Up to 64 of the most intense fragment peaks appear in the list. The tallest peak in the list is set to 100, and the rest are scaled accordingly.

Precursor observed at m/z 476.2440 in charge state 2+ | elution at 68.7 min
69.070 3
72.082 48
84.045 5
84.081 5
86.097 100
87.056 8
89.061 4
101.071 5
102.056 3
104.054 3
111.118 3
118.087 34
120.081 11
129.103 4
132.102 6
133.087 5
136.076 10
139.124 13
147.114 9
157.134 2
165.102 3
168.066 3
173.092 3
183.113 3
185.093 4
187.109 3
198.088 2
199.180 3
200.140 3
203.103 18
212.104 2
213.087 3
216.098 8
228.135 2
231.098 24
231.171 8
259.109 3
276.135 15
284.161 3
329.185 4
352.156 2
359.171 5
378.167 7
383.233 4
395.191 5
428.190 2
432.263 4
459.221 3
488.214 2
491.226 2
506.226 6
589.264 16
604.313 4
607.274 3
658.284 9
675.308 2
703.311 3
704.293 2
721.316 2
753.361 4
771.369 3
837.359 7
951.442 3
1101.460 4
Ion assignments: imm(V) (72.08) | imm(E-H2O) (84.05) | imm(L/I) (86.10) | imm(N) (87.06) | imm(Q) (101.07) | imm(E) (102.06) | y1 (118.09) | imm(F) (120.08) | int TN-H2O (198.09) | int NL-CO (200.14) | a2 (203.10) | b2-H2O (213.09) | int TN (216.10) | int NL (228.14) | b2 (231.10) | y2 (231.17) | int FQ (276.14) | int TNL (329.19) | b3 (378.17) | b4-H2O (488.21) | int FQTN (491.23) | b4 (506.23) | b5-H2O (589.26) | b5 (607.27) | b6-H2O (703.31) | b6-NH3 (704.29) | b6 (721.32)
Best candidate: TEFQTNLV
ID confidence: 99%
Matched intensity: 69%
Cleavages seen: 6 of 7
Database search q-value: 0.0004
Precursor neutral mass: 950.473 Da
Order taken from the database: T1-E2

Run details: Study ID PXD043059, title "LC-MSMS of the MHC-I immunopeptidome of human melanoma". The sample material stems from Homo sapiens. Recorded for this sample: extract: MHC class I immunoprecipitated peptides. Which protease was used? None; the peptides were measured undigested. The mass spectrometer was orbitrap.